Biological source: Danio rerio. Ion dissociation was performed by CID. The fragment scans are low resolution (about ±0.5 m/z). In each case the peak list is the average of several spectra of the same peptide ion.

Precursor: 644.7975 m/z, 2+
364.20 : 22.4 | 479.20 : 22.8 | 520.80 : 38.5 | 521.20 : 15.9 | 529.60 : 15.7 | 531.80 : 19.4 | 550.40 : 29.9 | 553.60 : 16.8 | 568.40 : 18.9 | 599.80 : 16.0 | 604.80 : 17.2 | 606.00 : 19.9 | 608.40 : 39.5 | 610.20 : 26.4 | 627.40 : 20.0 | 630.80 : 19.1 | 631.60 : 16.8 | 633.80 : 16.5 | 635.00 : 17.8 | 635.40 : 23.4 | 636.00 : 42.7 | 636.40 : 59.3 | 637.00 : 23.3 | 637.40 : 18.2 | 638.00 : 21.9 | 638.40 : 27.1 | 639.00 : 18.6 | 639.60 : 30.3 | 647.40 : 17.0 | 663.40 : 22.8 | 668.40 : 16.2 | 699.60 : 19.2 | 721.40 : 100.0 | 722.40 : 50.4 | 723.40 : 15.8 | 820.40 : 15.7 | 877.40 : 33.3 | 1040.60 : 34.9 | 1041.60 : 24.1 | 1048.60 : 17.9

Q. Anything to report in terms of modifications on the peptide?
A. Yes, as follows: carbamidomethylation on C10.

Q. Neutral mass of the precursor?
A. By the relation M = (m/z − 1.00728) × 2, M is 1287.580 Da.

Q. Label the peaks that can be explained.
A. 364.20 y3 +GC(cam)K, 479.20 y4 +D, 608.40 y5 +E, 721.40 y6 +L, 820.40 y7 +V, 877.40 y8 +G, 1040.60 y9 +Y, 520.80 y9(2+), 568.40 b5, 550.40 b5-H2O, 663.40 b6-H2O, 636.00 precursor-H2O(2+), 722.40 y6 13C, 1041.60 y9 13C

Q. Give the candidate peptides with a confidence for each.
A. {"FTYGVLEDGC(cam)K": 0.99}

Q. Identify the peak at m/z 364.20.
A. At m/z 364.20: y3, corresponding to the last 3 residues (GCK), charge 1+.

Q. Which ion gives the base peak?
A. The peak at m/z 721.40 is assigned to y6, which represents the last 6 residues (LEDGCK), charge 1+.

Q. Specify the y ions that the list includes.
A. y3, y4, y5, y6, y7, y8 and y9.